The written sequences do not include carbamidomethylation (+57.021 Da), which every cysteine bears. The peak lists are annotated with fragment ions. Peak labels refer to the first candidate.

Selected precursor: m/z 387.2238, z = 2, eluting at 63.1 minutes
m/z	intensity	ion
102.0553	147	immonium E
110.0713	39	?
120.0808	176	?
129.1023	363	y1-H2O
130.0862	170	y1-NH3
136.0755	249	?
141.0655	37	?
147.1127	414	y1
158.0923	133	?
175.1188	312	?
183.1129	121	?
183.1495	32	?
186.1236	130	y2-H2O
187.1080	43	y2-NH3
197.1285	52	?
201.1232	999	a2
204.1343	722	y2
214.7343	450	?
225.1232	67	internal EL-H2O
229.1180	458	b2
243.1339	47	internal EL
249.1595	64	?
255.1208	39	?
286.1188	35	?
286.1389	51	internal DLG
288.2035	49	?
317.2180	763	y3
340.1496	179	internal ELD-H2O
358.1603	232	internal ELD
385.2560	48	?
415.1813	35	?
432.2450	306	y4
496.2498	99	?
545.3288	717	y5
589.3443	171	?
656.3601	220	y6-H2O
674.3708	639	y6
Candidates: {"VELDLGK": "high, 99%"}
Mods: none
Calculated monoisotopic mass: 772.4331 Da
Matched intensity: 76%
Residues the ladder does not order: none

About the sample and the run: Source organism: Nautilia sp. PV-1. Sample details: strain: PV-1; material: cells; genome: NZ_CP026530. Peptides were produced with trypsin as the protease. Source instrument: Q Exactive HF.